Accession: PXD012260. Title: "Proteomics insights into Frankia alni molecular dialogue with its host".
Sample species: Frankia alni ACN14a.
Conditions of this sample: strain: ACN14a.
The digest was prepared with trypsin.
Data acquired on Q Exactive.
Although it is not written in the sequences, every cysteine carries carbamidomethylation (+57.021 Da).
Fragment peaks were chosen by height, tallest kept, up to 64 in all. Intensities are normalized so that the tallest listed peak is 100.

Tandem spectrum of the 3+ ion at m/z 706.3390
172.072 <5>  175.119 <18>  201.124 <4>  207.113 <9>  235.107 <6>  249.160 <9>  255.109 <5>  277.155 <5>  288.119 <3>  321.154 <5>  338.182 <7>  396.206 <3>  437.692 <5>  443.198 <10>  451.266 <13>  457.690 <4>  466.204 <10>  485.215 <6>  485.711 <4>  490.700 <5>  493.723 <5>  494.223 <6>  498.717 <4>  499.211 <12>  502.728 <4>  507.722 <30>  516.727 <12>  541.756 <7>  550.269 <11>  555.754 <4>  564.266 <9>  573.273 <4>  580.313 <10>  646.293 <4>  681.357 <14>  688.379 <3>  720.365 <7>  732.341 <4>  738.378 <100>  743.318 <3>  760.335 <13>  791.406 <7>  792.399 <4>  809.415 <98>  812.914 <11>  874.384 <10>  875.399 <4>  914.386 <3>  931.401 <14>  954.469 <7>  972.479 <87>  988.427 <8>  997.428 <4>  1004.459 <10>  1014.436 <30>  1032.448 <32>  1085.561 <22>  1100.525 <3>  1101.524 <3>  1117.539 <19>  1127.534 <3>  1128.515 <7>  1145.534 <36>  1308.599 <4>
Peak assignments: y1 (175.12) | y2 (338.18) | y3 (451.27) | y4 (580.31) | y5 (681.36) | y6 (738.38) | y7 (809.42) | y8 (972.48) | y9 (1085.56) | b2 (172.07) | b4 (443.20) | b7 (760.34) | b8 (874.38) | b8(2+) (437.69) | b9 (931.40) | b9(2+) (466.20) | b10 (1032.45) | b10(2+) (516.73) | b11 (1145.53) | b11(2+) (573.27) | b12 (1308.60) | y2-NH3 (321.15) | y6-H2O (720.37) | y7-H2O (791.41) | y7-H2O(2+) (396.21) | y8-H2O (954.47) | b7-NH3 (743.32) | b9-NH3(2+) (457.69) | b10-H2O (1014.44) | b10-H2O(2+) (507.72) | b11-NH3 (1128.52) | b11-H2O(2+) (564.27) | b12-NH3(2+) (646.29) | a7 (732.34) | a10 (1004.46) | a11 (1117.54) | int YA-CO (207.11) | int YA (235.11) | int LY-CO (249.16) | int LY (277.16) | int GTE (288.12)
Potential peptides: {"NGDRPGYNGTLYAGTEIYR": "99%"}
Modifications: none; Error: -1.0 ppm; Explained intensity: 85%; Bonds covered: 14 of 18; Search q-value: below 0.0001